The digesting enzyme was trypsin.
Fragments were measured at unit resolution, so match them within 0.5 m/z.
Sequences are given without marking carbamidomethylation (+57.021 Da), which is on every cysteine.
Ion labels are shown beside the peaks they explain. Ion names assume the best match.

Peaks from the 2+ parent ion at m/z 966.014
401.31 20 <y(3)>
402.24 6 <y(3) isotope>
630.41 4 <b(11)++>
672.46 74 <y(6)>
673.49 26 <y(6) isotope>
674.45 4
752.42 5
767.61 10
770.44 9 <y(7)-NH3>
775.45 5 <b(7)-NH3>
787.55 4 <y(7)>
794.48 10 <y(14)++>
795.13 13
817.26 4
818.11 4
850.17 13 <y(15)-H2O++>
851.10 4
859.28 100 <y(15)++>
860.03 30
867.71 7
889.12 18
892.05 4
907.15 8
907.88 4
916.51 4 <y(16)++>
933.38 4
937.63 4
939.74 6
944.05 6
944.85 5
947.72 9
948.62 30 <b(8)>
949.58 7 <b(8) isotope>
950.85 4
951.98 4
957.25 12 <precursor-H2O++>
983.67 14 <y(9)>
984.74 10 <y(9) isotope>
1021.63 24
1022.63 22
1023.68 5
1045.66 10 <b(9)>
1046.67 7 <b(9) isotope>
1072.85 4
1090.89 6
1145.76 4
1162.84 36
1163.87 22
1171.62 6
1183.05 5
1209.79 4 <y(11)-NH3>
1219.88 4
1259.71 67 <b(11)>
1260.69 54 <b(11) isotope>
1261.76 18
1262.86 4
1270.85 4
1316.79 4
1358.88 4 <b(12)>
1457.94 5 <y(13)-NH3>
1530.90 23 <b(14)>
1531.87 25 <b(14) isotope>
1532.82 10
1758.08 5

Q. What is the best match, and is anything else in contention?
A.
- VDEITFSRPVDVGDLLR [0.99]

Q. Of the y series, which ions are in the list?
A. y3, y6, y7, y9, y14, y15 and y16.

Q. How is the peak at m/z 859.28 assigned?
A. Ion y(15)++ is the peak at m/z 859.28: the last 15 residues (EITFSRPVDVGDLLR), charge 2+.

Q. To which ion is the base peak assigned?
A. The ion y(15)++ accounts for m/z 859.28: the last 15 residues (EITFSRPVDVGDLLR), charge 2+.